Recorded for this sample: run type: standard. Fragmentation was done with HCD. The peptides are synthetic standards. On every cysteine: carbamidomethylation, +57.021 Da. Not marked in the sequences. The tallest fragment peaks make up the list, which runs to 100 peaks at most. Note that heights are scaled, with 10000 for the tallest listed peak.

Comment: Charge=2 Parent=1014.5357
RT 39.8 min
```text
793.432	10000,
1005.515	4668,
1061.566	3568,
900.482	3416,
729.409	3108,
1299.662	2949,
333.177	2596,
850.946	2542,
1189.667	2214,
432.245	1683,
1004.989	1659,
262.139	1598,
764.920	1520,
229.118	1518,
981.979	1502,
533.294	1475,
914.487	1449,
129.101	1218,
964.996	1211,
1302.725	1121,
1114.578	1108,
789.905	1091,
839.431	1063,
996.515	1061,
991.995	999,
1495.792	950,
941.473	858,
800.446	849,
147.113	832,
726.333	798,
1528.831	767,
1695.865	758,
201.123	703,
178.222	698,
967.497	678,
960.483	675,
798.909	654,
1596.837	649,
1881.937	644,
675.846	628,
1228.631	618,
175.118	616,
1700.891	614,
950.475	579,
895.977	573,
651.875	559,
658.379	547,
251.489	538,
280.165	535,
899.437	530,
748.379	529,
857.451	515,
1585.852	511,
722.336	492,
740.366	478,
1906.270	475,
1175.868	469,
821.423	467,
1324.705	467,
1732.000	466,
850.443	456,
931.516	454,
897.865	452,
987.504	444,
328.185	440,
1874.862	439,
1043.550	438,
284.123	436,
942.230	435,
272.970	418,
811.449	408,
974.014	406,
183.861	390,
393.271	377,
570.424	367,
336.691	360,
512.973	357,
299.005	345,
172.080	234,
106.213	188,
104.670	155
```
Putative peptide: VEVDGPELKFNAPVTVADK
Confidence in the match: 99%
Mods: none
Elemental formula: C91H146N22O30
Theoretical neutral mass: 2027.0575 Da
Share of listed intensity explained: 76%
Neutral mass: 2027.057 Da
Stretches of unproven order: P6-E7, P13-V14
Peak assignments: 793.43 y_15++ | 1005.52 p-H2O++ | 1061.57 y_10 | 900.48 y_17++ | 729.41 y_7 | 1299.66 b_12 | 333.18 y_3 | 850.95 y_16++ | 1189.67 y_11 | 432.25 y_4 | 262.14 y_2 | 764.92 y_14++ | 229.12 b_2 | 533.29 y_5 | 914.49 y_9 | 129.10 y_1-H2O | 965.00 y_18++ | 1302.73 y_12 | 1114.58 b_10 | 789.91 b_15-H2O++ | 839.43 b_8 | 1495.79 b_14 | 941.47 b_18++ | 800.45 y_8 | 147.11 y_1 | 726.33 b_7 | 1528.83 y_14 | 1695.87 b_16 | 201.12 a_2 | 967.50 b_9 | 798.91 b_15++ | 1596.84 b_15 | 1881.94 b_18 | 1228.63 b_11 | 1700.89 y_16 | 950.48 b_9-NH3 | 651.88 y_12++ | 748.38 b_14++ | 1585.85 y_15 | 328.19 b_3 | 1043.55 y_10-H2O | 284.12 GPE internal